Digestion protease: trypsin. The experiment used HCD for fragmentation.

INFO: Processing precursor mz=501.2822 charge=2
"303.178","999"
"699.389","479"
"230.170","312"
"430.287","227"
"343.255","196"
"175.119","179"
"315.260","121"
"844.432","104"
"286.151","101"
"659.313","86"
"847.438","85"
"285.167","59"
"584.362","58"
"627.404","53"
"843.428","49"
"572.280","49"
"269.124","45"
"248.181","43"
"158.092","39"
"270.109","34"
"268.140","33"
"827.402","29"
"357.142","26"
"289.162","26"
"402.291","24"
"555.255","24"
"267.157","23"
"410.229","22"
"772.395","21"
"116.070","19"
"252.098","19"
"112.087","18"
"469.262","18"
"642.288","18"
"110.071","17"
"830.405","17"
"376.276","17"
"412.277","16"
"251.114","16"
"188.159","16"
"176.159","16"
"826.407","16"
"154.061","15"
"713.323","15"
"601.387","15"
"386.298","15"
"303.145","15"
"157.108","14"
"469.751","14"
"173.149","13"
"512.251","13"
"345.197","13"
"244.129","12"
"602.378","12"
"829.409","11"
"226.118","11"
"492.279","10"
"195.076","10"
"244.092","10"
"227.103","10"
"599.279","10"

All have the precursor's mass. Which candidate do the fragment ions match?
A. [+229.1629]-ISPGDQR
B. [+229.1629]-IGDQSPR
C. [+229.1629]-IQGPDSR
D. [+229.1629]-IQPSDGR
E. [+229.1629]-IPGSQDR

A - [+229.1629]-ISPGDQR. Count of matched b and y ions: 8 for A, 3 for B, 3 for C, 3 for D and 4 for E.

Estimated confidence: 0.95
Peak identities: y1 175.119, y2 303.178, y5 572.280, y6 659.313, b1 343.255, b2 430.287, b4 584.362, b5 699.389, y1-H2O 157.108, y1-NH3 158.092, y2-H2O 285.167, y2-NH3 286.151, y5-NH3 555.255, y6-NH3 642.288, b2-H2O 412.277, a1 315.260, a2 402.291, precursor-H2O++ 492.279, internal DQ 244.092, internal PGD 270.109, internal SPGD 357.142, imm R-NH3 112.087, tag ion 230.170